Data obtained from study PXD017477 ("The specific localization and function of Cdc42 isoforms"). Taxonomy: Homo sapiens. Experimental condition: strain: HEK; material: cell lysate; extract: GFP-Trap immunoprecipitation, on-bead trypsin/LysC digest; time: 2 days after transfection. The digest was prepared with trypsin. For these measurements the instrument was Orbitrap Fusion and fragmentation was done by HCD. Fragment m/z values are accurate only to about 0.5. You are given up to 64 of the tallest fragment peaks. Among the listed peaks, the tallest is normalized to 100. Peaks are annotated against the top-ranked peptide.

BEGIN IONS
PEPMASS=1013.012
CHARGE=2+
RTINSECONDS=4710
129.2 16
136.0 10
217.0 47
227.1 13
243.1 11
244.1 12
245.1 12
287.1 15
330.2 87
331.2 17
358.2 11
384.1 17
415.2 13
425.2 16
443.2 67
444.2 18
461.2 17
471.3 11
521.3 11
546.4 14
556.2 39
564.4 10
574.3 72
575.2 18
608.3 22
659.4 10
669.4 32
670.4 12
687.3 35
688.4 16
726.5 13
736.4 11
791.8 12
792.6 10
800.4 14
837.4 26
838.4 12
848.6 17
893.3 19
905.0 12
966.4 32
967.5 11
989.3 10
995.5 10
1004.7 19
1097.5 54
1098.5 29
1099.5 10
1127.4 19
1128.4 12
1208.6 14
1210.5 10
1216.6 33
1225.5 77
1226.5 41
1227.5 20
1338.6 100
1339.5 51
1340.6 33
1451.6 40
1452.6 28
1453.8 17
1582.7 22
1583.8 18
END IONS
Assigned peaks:
m/z 521.3: y4
m/z 608.3: y5 +S
m/z 736.4: y6 +Q
m/z 837.4: y7 +T
m/z 966.4: y8 +E
m/z 1097.5: y9 +M
m/z 1225.5: y10 +Q
m/z 1338.6: y11 +I
m/z 1451.6: y12 +I
m/z 726.5: y12++
m/z 1582.7: y13 +M
m/z 791.8: y13++
m/z 848.6: y14++ +L
m/z 905.0: y15++ +L
m/z 217.0: b2 +SE
m/z 330.2: b3 +L
m/z 443.2: b4 +L
m/z 574.3: b5 +M
m/z 687.3: b6 +I
m/z 800.4: b7 +I
m/z 129.2: y1-H2O
m/z 425.2: b4-H2O
m/z 556.2: b5-H2O
m/z 669.4: b6-H2O
m/z 415.2: a4
m/z 659.4: a6
m/z 444.2: b4 isotope
m/z 575.2: b5 isotope
m/z 670.4: b6-H2O isotope
m/z 688.4: b6 isotope
m/z 838.4: y7 isotope
m/z 967.5: y8 isotope
m/z 1098.5: y9 isotope
m/z 1226.5: y10 isotope
m/z 1339.5: y11 isotope
m/z 1452.6: y12 isotope
m/z 1583.8: y13 isotope
Best candidate: SELLMIIQMETQSSMRK - very strong
Mods: none
Elemental formula: C84H149N23O28S3
Explained intensity: 74%
Cleavages seen: 12 of 16
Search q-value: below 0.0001
Protein: Importin-5 (IPO5, O00410)
Organism: Homo sapiens
Observed mass: 2024.009 Da